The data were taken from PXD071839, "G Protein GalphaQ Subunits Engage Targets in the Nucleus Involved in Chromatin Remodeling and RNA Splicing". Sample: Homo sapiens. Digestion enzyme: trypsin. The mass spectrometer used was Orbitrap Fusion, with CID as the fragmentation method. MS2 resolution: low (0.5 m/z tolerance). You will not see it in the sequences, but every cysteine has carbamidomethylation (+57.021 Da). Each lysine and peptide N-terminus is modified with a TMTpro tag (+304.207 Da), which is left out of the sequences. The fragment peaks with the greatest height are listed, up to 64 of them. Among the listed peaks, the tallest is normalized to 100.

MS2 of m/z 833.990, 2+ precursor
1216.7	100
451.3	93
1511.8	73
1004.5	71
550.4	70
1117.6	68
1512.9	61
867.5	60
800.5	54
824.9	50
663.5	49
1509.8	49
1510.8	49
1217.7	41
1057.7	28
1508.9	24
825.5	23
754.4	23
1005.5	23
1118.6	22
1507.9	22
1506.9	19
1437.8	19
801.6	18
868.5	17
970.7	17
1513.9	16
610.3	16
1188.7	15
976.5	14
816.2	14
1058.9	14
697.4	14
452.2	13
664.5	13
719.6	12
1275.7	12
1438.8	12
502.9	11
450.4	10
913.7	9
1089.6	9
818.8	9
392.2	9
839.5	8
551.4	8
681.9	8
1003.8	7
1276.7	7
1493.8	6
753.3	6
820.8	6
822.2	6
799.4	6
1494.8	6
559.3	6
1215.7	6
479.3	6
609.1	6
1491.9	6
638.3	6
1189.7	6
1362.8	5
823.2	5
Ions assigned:
  550.4 y2+ +VK
  663.5 y3+ +L
  800.5 y4+ +H
  913.7 y5+ +L
  970.7 y6+ +G
  1057.7 y7+ +S
  1188.7 y8+ +M
  1275.7 y9+ +S
  638.3 y9++
  392.2 b1+ +S
  479.3 b2+ +S
  610.3 b3+ +M
  697.4 b4+ +S
  754.4 b5+ +G
  867.5 b6+ +L
  1004.5 b7+ +H
  502.9 b7++
  1117.6 b8+ +L
  559.3 b8++
  1216.7 b9+ +V
  609.1 b9++
  839.5 a6+
  976.5 a7+
  1089.6 a8+
  451.3 y1+ or a2+
  824.9 parent-H2O++
  551.4 y2+ isotope
  664.5 y3+ isotope
  801.6 y4+ isotope
  868.5 b6+ isotope
  1005.5 b7+ isotope
  1058.9 y7+ isotope
  1118.6 b8+ isotope
  1189.7 y8+ isotope
  1217.7 b9+ isotope
  1276.7 y9+ isotope
Putative IDs: {"SSMSGLHLVK": 0.99}
Modifications: only the fixed ones | Calculated mass: 1665.9733 Da | Cleavages seen: 9 of 9 | Order not fixed by the main ion series: none